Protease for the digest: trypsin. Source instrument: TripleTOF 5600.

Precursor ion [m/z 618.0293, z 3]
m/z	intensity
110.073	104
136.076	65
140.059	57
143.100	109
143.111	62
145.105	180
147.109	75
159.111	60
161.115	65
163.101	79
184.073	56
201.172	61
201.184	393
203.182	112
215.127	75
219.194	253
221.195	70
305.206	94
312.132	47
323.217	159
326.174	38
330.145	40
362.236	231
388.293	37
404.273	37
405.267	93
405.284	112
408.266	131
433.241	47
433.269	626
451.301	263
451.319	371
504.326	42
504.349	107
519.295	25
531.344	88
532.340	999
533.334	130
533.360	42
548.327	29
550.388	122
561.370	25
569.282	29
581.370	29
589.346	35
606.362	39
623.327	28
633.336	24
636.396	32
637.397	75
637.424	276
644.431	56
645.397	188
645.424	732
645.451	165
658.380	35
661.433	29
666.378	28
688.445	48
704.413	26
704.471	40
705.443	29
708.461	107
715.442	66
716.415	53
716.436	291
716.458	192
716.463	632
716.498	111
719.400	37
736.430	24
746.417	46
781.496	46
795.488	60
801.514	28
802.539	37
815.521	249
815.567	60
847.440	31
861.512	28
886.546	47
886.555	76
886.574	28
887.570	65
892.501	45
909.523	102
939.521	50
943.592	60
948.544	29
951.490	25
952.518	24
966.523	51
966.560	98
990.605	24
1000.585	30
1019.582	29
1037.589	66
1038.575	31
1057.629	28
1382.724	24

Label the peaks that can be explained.
451.32 y1 +K(+304.21)
550.39 y2 +V
637.42 y3 +S
708.46 y4 +A
795.49 y5 +S
909.52 y7 +GG
966.56 y8 +G
1037.59 y9 +A
519.30 y9++
362.24 b1 +(+304.21)-G
433.27 b2 +A
532.34 b3 +V
645.42 b4 +L
716.46 b5 +A
815.52 b6 +V
886.57 b7 +A
943.59 b8 +G
1057.63 b10 +GG
533.36 y2-NH3
892.50 y7-NH3
948.54 y8-H2O
1019.58 y9-H2O
405.28 a2
504.35 a3

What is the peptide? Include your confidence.
(+304.21)-GAVLAVAGGGSASVK(+304.21), 99%

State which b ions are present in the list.
b1, b2, b3, b4, b5, b6, b7, b8 and b10.